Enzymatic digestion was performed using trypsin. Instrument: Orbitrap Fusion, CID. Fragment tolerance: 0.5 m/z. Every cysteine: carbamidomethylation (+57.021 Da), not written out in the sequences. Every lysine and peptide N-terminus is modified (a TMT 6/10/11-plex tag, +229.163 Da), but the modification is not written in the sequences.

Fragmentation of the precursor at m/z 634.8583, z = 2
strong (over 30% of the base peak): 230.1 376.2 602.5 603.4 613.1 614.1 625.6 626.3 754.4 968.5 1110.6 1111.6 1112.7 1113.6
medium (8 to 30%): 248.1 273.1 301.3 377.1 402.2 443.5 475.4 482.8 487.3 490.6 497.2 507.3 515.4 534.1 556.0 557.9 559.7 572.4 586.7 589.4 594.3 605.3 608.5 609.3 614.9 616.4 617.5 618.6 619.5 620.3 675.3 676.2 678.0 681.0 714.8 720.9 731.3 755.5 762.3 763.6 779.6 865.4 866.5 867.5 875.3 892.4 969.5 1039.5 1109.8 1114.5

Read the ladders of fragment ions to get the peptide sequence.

The precursor is at m/z 634.8583, its charge is 2+, and its neutral mass is 1267.702 Da.

The y ladder begins at 19.018 (water plus a proton) and is read from the C-terminus:
y1 376.2: +357.2 = K(+229.16)
y2 507.3: +131.1 = M
y3 594.3: +87.0 = S
y4 754.4: +160.1 = C(+57.02)
y5 867.5: +113.1 = L/I
y6 968.5: +101.0 = T
From the last y ion to the intact peptide (MH+): 300.2 = A with the terminal +229.16

b ions, from the N-terminus, starting at a proton (1.007):
b1 301.3: +300.3 = A with the terminal +229.16
b2 402.2: +100.9 = T
b3 515.4: +113.2 = L/I
b4 675.3: +159.9 = C(+57.02)
b5 762.3: +87.0 = S
From the last b ion to the whole peptide (MH+, less water): 488.4 = possibly K(+229.16) + M

Answer: the peptide is ATLCSMK, with calculated mass 1267.703 Da. Telling L from I takes more than these masses.

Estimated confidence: near certain
Fragment assignments:
273.1 → a1
301.3 → b1
376.2 → y1
377.1 → y1 iso1
402.2 → b2
487.3 → a3
497.2 → b3-H2O
507.3 → y2
515.4 → b3
594.3 → y3
625.6 → prec-H2O²⁺
675.3 → b4
676.2 → b4 iso1
754.4 → y4
755.5 → y4 iso1
762.3 → b5
867.5 → y5
968.5 → y6
969.5 → y6 iso1